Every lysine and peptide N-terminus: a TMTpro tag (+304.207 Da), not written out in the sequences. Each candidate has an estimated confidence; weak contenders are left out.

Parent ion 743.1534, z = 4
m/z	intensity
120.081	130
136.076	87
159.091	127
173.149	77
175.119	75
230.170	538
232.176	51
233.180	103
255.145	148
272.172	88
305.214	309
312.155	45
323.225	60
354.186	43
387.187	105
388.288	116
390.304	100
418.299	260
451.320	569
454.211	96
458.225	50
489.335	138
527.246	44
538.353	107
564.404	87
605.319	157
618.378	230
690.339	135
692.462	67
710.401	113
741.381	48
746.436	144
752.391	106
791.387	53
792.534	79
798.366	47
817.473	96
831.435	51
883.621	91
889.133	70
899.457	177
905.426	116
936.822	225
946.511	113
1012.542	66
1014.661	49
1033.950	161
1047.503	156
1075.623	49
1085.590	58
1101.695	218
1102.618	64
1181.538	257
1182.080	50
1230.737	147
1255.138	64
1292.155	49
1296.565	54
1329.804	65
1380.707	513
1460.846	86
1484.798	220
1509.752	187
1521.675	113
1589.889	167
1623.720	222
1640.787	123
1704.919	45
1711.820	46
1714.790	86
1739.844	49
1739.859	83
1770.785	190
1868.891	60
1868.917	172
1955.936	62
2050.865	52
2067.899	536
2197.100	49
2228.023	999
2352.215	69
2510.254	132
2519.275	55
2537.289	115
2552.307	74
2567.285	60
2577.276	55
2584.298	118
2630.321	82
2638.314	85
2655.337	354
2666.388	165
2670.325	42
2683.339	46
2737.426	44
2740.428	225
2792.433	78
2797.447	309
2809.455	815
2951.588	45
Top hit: LAEQAERYDEMVESMKK
Confidence: firm, 99%
Mods: only the fixed ones
Chemical formula: C110[13C]21H216N26[15N]6O40S2
Calculated mass: 2968.5820 Da
Mass error: +0.9 ppm
Share of listed intensity explained: 30%
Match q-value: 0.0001
Protein match: 14-3-3 protein epsilon (Ywhae, P62259)
Position in protein: 13-29
Organism: Mus musculus
Observed mass: 2968.584 Da
Residues whose order the peaks leave open: none
Fragment ions: 136.076: Y immonium, 305.214: tag ion, 390.304: a1, 418.299: b1, 451.320: y1, 489.335: b2, 618.378: b3, 746.436: b4, 817.473: b5, 883.621: y2, 946.511: b6, 1012.542: y11²⁺, 1014.661: y3, 1085.590: b7-NH3, 1101.695: y4, 1102.618: b7, 1230.737: y5, 1329.804: y6, 1380.707: b9, 1460.846: y7, 1509.752: b10, 1589.889: y8, 1640.787: b11, 1704.919: y9, 1739.859: b12, 1868.891: b13, 1955.936: b14, 2352.215: y14, 2519.275: b16, 2552.307: y16

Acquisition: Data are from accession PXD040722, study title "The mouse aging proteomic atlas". Taxonomy: Mus musculus. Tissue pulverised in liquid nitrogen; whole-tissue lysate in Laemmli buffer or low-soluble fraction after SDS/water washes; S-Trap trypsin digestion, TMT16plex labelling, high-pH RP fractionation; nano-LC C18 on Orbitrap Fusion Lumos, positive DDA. Recorded for this sample: strain: C57BL/6J; genotype: wild type; mixed in run: ages 6, 15, 24 and 30 months. The peptides result from digestion with trypsin. Instrument for these spectra: Orbitrap Fusion Lumos.